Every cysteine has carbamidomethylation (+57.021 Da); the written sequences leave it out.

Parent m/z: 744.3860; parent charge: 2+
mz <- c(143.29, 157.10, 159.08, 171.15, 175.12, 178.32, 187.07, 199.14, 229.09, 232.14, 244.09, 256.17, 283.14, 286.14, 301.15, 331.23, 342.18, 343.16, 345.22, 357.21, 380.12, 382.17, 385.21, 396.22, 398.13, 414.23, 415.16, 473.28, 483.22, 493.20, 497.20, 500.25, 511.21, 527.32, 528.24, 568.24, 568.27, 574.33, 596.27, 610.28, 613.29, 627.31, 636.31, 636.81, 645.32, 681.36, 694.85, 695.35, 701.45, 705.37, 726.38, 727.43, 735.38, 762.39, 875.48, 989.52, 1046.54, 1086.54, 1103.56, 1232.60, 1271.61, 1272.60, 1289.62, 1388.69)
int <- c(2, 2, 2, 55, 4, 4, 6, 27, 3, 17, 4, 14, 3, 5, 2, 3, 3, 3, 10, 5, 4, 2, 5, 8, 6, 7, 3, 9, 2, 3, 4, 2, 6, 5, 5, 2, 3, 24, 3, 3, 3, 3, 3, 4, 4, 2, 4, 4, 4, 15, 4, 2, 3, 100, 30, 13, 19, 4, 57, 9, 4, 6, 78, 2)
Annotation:
m/z 762.39: y7
m/z 1289.62: y13
m/z 1103.56: y11
m/z 171.15: a2
m/z 875.48: y8
m/z 199.14: b2
m/z 574.33: y5
m/z 1046.54: y10
m/z 232.14: y2
m/z 705.37: y6
m/z 256.17: b3
m/z 989.52: y9
m/z 345.22: y3
m/z 473.28: y4
m/z 1232.60: y12
m/z 187.07: int. GE
m/z 1272.60: y13-NH3
m/z 286.14: int. VGE
m/z 385.21: b4
m/z 357.21: a4
m/z 244.09: int. GEG
m/z 645.32: y13++
m/z 175.12: y1
m/z 695.35: y14++ iso1
m/z 1271.61: y13-H2O
m/z 1086.54: y11-NH3
m/z 726.38: b8
m/z 694.85: y14++
m/z 636.81: y13-NH3++
m/z 636.31: y13-H2O++
m/z 229.09: int. GGN
m/z 613.29: b7
m/z 596.27: b7-NH3
m/z 735.38: parent-H2O++
m/z 343.16: int. VGEG
m/z 342.18: int. GGNL
m/z 1388.69: y14
m/z 159.08: int. GE-CO
m/z 157.10: int. VG
Plausible peptides:
#1 VVGEGGNLGMTQLGR (prob. 0.99)
Mods: none; Molecular formula: C61H106N20O21S; Theoretical neutral mass: 1486.7562 Da; Precursor error: +0.8 ppm; Share of listed intensity explained: 86%; Bonds covered: 14 of 14; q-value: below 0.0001

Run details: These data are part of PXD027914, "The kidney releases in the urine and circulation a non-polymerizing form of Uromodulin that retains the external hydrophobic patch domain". Sample details: organism: Homo sapiens; method: Orbitrap Fusion Lumos, trypsin digest, EThcD. Proteolysis was carried out with trypsin. MS/MS fragmentation: HCD.